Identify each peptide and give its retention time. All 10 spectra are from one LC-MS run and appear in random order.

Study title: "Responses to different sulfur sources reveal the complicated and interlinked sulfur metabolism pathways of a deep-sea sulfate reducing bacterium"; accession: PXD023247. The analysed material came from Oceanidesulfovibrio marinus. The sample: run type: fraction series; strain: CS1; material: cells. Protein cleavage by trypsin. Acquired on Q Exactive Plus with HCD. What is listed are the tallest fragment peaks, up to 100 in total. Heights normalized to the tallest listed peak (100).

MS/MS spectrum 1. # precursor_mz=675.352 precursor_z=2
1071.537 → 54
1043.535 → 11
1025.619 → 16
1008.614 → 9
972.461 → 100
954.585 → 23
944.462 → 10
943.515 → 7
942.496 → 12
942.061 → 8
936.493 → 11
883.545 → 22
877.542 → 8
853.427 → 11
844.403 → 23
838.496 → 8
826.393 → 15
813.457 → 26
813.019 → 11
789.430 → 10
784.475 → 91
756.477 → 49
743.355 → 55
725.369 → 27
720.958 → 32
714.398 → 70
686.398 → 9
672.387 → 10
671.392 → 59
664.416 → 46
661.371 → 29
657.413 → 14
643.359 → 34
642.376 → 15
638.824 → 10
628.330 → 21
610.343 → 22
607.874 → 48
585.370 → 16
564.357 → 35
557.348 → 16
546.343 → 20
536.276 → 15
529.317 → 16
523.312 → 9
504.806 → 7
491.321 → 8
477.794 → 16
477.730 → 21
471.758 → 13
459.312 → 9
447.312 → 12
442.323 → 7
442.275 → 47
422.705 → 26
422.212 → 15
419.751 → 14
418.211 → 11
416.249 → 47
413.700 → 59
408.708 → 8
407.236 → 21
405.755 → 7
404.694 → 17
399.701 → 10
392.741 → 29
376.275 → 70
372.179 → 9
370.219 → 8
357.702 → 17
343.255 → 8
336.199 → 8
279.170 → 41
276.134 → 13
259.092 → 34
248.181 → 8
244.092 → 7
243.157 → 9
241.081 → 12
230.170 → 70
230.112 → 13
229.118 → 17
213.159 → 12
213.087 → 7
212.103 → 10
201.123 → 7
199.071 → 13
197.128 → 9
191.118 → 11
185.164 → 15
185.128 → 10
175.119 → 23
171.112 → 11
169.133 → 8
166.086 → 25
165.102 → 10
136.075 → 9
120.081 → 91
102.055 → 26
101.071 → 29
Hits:
* (tmt)-WPDDTQVLF - 99%
Annotated peaks: 972.461 [b6] | 120.081 [immonium F] | 230.170 [whole tag] | 743.355 [b4] | 1071.537 [b7] | 416.249 [b1] | 279.170 [y2] | 101.071 [immonium Q] | 166.086 [y1] | 844.403 [b5] | 628.330 [b3] | 826.393 [b5-18] | 1043.535 [a7] | 944.462 [a6]
Recorded at 56.2 min

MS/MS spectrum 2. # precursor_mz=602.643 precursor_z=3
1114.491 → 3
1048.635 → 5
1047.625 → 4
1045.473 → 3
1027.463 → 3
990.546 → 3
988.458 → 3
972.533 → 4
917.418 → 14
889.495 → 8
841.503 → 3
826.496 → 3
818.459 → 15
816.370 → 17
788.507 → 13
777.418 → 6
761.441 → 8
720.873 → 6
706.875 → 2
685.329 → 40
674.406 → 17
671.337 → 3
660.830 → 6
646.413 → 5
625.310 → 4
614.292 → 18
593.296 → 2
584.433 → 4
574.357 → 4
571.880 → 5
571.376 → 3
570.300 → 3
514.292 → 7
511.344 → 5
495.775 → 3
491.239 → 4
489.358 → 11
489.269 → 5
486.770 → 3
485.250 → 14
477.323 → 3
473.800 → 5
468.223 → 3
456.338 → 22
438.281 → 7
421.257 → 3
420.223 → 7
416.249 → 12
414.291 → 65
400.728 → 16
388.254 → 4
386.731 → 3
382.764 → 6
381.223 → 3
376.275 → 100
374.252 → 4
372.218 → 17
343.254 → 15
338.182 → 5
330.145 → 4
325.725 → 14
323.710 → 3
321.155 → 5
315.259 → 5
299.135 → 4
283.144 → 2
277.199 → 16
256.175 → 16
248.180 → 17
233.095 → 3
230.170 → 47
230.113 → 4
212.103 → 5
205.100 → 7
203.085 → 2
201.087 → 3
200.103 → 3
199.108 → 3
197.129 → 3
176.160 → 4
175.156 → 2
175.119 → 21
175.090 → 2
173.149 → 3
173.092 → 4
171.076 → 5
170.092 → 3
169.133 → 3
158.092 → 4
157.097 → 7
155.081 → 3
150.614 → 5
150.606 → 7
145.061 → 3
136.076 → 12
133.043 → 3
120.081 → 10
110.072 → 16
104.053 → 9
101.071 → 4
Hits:
* (tmt)-IAPYSGATMAEFYR - 99%
Annotated peaks: 414.291 [b2] | 230.170 [whole tag] | 685.329 [y5] | 175.119 [y1] | 614.292 [y4] | 674.406 [b4] | 816.370 [y6] | 818.459 [b6] | 343.254 [b1] | 917.418 [y7] | 485.250 [y3] | 136.076 [immonium Y] | 120.081 [immonium F] | 104.053 [immonium M] | 761.441 [b5] | 889.495 [b7] | 315.259 [a1] | 338.182 [y2] | 511.344 [b3] | 212.103 [int GAT-18] | 646.413 [a4] | 321.155 [y2-17] | 972.533 [b8-18] | 230.113 [int GAT] | 158.092 [y1-17] | 299.135 [y4-17^2] | 1045.473 [y9] | 1027.463 [y9-18] | 990.546 [b8] | 468.223 [y3-17] | 1114.491 [y10-18] | 988.458 [y8]
Recorded at 43.6 min

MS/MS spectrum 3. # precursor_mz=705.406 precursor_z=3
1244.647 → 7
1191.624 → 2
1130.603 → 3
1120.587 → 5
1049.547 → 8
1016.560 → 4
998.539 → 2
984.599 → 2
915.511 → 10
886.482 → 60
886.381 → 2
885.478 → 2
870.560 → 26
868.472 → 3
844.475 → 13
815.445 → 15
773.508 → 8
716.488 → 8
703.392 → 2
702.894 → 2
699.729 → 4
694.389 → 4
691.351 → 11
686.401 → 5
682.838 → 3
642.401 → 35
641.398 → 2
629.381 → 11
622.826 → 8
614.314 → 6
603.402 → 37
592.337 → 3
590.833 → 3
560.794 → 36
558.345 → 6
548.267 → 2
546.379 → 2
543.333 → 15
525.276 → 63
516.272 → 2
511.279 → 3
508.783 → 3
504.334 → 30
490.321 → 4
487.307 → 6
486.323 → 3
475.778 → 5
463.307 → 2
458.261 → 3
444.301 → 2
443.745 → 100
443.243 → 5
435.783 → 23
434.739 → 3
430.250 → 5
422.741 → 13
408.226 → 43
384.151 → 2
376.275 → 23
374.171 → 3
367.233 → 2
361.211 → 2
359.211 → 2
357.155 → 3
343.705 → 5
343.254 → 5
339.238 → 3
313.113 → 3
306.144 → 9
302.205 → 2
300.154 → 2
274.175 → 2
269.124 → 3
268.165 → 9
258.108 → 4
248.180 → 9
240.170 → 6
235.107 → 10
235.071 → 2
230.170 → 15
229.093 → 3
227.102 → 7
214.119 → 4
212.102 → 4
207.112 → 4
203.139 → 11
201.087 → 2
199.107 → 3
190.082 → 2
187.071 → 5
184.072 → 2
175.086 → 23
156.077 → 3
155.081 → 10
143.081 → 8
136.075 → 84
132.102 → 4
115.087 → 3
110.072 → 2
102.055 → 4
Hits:
* (tmt)-EAIVW(ox)ATNNPGIVQK(tmt) - 90%
Annotated peaks: 603.402 [y3] | 642.401 [b4] | 504.334 [y2] | 870.560 [y6] | 376.275 [y1] | 435.783 [y6^2] | 230.170 [whole tag] | 543.333 [b3] | 844.475 [b5] | 915.511 [b6] | 268.165 [int PGI] | 716.488 [y4] | 773.508 [y5] | 1244.647 [b9] | 487.307 [y2-17] | 430.250 [b2] | 699.729 [precursor-17^3] | 102.055 [immonium E] | 1016.560 [b7] | 1130.603 [b8] | 486.323 [y2-18] | 269.124 [int NPG] | 302.205 [y3^2] | 984.599 [y7] | 367.233 [int PGIV] | 359.211 [b1]
Recorded at 41.0 min

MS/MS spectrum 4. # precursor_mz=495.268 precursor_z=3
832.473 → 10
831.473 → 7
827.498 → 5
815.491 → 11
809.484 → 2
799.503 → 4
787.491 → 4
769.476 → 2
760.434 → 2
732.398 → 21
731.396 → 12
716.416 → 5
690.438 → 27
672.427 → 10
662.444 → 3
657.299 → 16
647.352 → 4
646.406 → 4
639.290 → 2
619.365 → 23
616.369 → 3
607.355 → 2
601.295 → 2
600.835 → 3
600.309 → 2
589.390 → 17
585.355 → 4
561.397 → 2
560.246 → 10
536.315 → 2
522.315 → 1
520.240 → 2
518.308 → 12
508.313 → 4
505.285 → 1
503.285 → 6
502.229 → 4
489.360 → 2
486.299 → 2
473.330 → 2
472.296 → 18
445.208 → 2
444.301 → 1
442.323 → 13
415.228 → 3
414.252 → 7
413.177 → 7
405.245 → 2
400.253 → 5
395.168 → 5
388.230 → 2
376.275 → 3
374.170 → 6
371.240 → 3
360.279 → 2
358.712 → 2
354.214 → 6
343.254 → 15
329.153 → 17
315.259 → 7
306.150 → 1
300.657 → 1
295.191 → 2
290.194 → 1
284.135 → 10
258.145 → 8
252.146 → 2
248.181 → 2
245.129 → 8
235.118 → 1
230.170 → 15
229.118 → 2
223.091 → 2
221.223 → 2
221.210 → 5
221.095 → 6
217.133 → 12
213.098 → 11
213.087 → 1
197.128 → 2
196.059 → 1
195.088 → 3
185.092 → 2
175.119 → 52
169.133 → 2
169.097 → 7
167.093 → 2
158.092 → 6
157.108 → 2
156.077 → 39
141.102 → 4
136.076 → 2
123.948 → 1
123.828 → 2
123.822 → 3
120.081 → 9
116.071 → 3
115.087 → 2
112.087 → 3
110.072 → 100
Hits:
* (tmt)-LVFTHPFEAGH - 99%
Annotated peaks: 110.072 [immonium H] | 156.077 [y1] | 690.438 [b4] | 329.153 [y6^2] | 589.390 [b3] | 657.299 [y6] | 343.254 [b1] | 230.170 [whole tag] | 442.323 [b2] | 217.133 [int PF-28] | 213.098 [y2] | 560.246 [y5] | 284.135 [y3] | 672.427 [b4-18] | 120.081 [immonium F] | 245.129 [int PF] | 315.259 [a1] | 413.177 [y4] | 414.252 [b5^2] | 374.170 [int PFE] | 827.498 [b5] | 395.168 [y4-18] | 799.503 [a5] | 502.229 [int PFEAG] | 600.835 [b8^2] | 662.444 [a4] | 195.088 [y2-18] | 445.208 [int PFEA] | 639.290 [y6-18] | 405.245 [b5-18^2] | 809.484 [b5-18] | 536.315 [b7^2] | 561.397 [a3] | 235.118 [int HP]
Recorded at 37.8 min

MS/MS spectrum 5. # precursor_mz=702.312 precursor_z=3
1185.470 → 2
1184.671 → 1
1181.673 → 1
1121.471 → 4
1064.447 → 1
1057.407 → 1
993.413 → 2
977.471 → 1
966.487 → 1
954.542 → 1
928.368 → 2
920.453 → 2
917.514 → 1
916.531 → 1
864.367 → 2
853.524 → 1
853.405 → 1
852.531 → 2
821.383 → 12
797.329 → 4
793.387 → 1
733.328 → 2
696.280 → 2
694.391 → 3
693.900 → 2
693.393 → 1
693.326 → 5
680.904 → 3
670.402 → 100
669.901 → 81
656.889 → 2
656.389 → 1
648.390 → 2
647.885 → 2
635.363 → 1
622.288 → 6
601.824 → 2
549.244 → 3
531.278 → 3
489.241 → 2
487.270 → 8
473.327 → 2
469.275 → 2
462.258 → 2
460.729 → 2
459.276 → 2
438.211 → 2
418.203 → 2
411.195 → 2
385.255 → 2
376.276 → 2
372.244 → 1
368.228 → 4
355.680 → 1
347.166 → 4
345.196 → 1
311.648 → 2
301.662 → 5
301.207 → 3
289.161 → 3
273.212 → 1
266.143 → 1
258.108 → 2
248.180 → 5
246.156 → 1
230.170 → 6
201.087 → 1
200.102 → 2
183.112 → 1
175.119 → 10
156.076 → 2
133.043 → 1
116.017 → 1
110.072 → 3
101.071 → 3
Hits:
* (tmt)-TMC(cam)AQVGAEMTM(ox)MENR - 90%
* (tmt)-TMC(cam)AQVGAEMTMM(ox)ENR - 5%
The fragments leave the site open.
Annotated peaks for the leading candidate: 821.383 [b5] | 175.119 [y1] | 230.170 [whole tag] | 622.288 [b3] | 693.326 [b4] | 1121.471 [y10-64] | 797.329 [y6] | 289.161 [y2] | 101.071 [immonium Q] | 549.244 [y4] | 928.368 [y7] | 733.328 [y6-64] | 1185.470 [y10] | 864.367 [y7-64] | 462.258 [b2] | 920.453 [b6] | 418.203 [y3] | 993.413 [y8-64] | 696.280 [y5] | 977.471 [b7] | 793.387 [a5] | 1064.447 [y9-64] | 133.043 [immonium C(cam)] | 1057.407 [y8]
Recorded at 32.4 min

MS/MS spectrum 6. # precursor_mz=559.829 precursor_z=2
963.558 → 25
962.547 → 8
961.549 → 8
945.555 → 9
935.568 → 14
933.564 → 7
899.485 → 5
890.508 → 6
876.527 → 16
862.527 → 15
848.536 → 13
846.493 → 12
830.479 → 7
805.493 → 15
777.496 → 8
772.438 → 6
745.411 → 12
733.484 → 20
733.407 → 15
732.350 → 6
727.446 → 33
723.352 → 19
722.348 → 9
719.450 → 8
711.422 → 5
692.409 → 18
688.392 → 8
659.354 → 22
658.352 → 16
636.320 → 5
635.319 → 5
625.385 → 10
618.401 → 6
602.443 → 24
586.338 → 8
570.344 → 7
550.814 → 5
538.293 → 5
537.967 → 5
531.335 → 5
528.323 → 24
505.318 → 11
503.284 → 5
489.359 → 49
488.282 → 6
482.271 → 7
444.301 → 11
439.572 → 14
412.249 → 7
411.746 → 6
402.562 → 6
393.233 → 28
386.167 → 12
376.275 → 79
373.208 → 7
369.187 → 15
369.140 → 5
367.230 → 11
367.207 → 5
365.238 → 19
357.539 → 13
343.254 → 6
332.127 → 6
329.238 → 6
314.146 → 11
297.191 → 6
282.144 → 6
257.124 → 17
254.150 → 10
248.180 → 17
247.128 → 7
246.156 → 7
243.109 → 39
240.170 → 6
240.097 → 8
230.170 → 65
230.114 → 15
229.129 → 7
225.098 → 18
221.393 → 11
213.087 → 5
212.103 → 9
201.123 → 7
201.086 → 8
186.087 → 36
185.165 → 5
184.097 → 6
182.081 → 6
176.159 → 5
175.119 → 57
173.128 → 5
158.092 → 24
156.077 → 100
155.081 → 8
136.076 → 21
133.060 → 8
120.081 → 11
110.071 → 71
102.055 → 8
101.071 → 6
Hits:
* NAAEMLLK(tmt) - 99%
Annotated peaks: 376.275 [y1] | 230.170 [whole tag] | 489.359 [y2] | 186.087 [b2] | 158.092 [a2] | 602.443 [y3] | 733.484 [y4] | 257.124 [b3] | 862.527 [y5] | 386.167 [b4] | 240.097 [b3-17] | 102.055 [immonium E] | 933.564 [y6] | 229.129 [a3] | 332.127 [int AEM] | 369.140 [b4-17] | 550.814 [precursor-18^2]
Recorded at 32.4 min

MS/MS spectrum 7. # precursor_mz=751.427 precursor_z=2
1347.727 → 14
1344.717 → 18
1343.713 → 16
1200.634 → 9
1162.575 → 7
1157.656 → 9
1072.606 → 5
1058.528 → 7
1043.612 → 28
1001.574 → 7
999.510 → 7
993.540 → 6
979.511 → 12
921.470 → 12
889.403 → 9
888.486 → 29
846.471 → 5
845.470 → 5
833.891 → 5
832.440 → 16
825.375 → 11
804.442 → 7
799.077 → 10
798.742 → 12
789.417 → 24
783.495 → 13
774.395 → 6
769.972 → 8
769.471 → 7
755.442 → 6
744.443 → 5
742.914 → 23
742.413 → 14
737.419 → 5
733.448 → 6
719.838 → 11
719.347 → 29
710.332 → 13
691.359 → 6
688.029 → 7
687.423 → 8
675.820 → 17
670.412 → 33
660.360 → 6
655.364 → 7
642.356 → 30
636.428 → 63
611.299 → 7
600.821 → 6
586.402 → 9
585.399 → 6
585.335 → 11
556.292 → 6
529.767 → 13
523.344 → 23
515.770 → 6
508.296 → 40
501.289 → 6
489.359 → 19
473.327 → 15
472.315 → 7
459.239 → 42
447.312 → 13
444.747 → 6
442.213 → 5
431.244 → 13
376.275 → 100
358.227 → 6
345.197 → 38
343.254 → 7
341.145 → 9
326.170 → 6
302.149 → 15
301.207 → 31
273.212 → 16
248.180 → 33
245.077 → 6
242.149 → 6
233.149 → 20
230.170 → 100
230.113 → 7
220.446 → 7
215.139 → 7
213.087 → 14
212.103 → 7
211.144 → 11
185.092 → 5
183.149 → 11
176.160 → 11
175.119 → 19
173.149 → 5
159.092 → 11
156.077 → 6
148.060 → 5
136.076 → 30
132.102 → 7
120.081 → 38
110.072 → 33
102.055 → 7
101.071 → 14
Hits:
* (tmt)-N(deam)NPYIFFK(tmt) - 99%
Annotated peaks: 376.275 [y1] | 230.170 [whole tag] | 459.239 [b2] | 120.081 [immonium F] | 345.197 [b1] | 670.412 [y3] | 136.076 [immonium Y] | 1043.612 [y6] | 523.344 [y2] | 742.914 [precursor-17^2] | 832.440 [b5] | 742.413 [precursor-18^2] | 431.244 [a2] | 783.495 [y4] | 979.511 [b6] | 1157.656 [y7] | 804.442 [a5] | 556.292 [b3] | 442.213 [b2-17]
Recorded at 48.2 min

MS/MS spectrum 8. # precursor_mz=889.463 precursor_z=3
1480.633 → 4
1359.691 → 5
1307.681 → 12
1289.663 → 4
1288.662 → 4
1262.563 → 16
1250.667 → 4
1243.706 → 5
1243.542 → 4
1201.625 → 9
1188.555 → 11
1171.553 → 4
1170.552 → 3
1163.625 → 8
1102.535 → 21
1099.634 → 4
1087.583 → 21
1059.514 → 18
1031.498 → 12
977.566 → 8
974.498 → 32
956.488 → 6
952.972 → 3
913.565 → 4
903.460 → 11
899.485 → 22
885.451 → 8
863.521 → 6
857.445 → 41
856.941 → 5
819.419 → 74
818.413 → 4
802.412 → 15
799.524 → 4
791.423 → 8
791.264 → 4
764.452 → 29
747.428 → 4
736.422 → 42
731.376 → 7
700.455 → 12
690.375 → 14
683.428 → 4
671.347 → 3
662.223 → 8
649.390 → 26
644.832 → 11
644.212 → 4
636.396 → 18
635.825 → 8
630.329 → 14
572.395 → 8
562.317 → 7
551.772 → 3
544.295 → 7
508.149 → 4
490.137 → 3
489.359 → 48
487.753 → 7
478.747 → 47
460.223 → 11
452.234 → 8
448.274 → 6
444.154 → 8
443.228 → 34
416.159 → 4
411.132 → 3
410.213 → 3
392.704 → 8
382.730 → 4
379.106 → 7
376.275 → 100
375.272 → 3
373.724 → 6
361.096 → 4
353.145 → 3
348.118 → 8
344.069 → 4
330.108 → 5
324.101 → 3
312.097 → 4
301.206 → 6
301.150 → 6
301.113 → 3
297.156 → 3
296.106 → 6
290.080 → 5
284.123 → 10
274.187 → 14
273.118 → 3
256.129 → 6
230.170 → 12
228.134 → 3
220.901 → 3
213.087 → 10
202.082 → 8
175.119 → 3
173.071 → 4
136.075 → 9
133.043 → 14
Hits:
* (tmt)-DN(deam)GITATAINSAGSGENVQM(ox)LK(tmt) - 98%
Annotated peaks: 376.275 [y1] | 489.359 [y2] | 974.498 [b8] | 764.452 [y4] | 1087.583 [b9] | 636.396 [y3] | 802.412 [b6] | 630.329 [b4] | 230.170 [whole tag] | 700.455 [y4-64] | 1307.681 [y10] | 903.460 [b7] | 460.223 [b2] | 1201.625 [b10] | 977.566 [y6] | 202.082 [int GSG] | 885.451 [b7-18] | 572.395 [y3-64] | 1163.625 [y8] | 731.376 [b5] | 863.521 [y5] | 956.488 [b8-18] | 1359.691 [b12] | 913.565 [y6-64] | 1099.634 [y8-64] | 1289.663 [y10-18] | 799.524 [y5-64] | 382.730 [y4^2] | 747.428 [y4-17] | 1288.662 [b11] | 1250.667 [y9] | 301.113 [int GEN] | 273.118 [int NSA]
Recorded at 35.5 min

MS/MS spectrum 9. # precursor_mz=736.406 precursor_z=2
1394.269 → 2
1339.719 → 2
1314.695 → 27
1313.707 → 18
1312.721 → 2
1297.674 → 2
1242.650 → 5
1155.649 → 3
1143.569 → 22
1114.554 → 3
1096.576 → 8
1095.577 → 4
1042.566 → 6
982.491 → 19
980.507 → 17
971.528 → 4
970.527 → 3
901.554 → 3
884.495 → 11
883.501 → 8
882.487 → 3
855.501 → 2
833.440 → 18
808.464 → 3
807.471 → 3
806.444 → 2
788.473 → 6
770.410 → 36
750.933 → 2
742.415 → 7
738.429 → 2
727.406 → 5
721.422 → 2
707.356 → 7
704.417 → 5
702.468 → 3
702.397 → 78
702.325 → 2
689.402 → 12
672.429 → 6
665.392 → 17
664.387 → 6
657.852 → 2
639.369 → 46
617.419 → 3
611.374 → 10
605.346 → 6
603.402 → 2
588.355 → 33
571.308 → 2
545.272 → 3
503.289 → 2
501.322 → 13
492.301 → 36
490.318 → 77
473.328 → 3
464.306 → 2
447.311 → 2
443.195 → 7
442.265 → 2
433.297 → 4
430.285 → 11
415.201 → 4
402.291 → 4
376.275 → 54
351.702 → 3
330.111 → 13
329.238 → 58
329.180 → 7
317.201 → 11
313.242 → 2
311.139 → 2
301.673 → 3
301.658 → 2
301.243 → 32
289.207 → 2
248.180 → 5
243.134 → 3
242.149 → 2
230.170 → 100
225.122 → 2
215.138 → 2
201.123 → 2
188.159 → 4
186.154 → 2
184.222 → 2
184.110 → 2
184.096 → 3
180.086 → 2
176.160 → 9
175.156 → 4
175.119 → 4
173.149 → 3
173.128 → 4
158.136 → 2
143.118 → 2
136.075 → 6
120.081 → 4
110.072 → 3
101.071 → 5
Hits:
* (tmt)-VYFMPDGGK(tmt) - 99%
Annotated peaks: 230.170 [whole tag] | 702.397 [y5] | 490.318 [y3] | 329.238 [b1] | 376.275 [y1] | 639.369 [b3] | 770.410 [b4] | 492.301 [b2] | 301.243 [a1] | 1143.569 [y8] | 982.491 [b6] | 833.440 [y6] | 980.507 [y7] | 611.374 [a3] | 742.415 [a4] | 136.075 [immonium Y] | 605.346 [y4] | 120.081 [immonium F] | 433.297 [y2] | 351.702 [y5^2] | 464.306 [a2] | 311.139 [int YF]
Recorded at 40.0 min

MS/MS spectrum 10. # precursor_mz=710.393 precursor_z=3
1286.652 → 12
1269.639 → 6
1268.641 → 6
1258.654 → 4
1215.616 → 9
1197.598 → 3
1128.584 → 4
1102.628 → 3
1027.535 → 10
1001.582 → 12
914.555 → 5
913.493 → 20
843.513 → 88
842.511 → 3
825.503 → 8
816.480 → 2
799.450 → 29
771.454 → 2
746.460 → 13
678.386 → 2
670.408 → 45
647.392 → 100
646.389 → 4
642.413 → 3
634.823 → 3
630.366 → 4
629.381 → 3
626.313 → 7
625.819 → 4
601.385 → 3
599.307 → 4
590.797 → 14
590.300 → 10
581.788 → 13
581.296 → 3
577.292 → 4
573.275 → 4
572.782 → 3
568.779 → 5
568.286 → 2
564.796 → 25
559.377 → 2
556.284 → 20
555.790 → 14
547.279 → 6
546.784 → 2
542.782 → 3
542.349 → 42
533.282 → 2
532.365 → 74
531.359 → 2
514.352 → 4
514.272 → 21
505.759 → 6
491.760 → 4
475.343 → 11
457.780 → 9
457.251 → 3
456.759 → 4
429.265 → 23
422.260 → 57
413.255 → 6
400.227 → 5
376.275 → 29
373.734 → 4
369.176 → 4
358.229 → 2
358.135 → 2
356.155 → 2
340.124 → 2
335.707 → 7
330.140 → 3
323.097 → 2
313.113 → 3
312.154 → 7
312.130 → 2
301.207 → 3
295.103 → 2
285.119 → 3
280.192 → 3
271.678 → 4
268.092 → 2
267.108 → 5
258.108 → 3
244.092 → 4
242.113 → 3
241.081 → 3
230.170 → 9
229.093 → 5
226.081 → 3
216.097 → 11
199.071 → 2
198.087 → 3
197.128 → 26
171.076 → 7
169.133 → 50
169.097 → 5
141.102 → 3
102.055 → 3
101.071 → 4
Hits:
* (tmt)-AGALQENNTSAPVN(deam)GVK(tmt) - 99%
Annotated peaks: 647.392 [y4] | 843.513 [y6] | 532.365 [y3] | 422.260 [y6^2] | 169.133 [int PV-28] | 670.408 [b5] | 542.349 [b4] | 376.275 [y1] | 799.450 [b6] | 197.128 [int PV] | 429.265 [b3] | 913.493 [b7] | 746.460 [y5] | 1001.582 [y8] | 1286.652 [b11] | 216.097 [int NT] | 475.343 [y2] | 1027.535 [b8] | 230.170 [whole tag] | 457.780 [y7^2] | 1215.616 [b10] | 312.154 [int PVN(deam)] | 1269.639 [b11-18 M+1] | 1268.641 [b11-18] | 229.093 [int NN] | 914.555 [y7] | 169.097 [int AP] | 1128.584 [b9] | 373.734 [y5^2] | 514.352 [y3-18] | 101.071 [immonium Q] | 630.366 [y4-17] | 369.176 [int PVN(deam)G] | 244.092 [int EN] | 1258.654 [a11] | 258.108 [int QE] | 226.081 [int EN-18] | 301.207 [b1] | 1197.598 [b10-18] | 198.087 [int NT-18] | 102.055 [immonium E] | 642.413 [a5] | 330.140 [int NNT] | 141.102 [int AP-28] | 629.381 [y4-18] | 1102.628 [y9] | 771.454 [a6] | 312.130 [int NNT-18] | 340.124 [int ENN-18] | 358.135 [int ENN] | 358.229 [b2]
Recorded at 25.8 min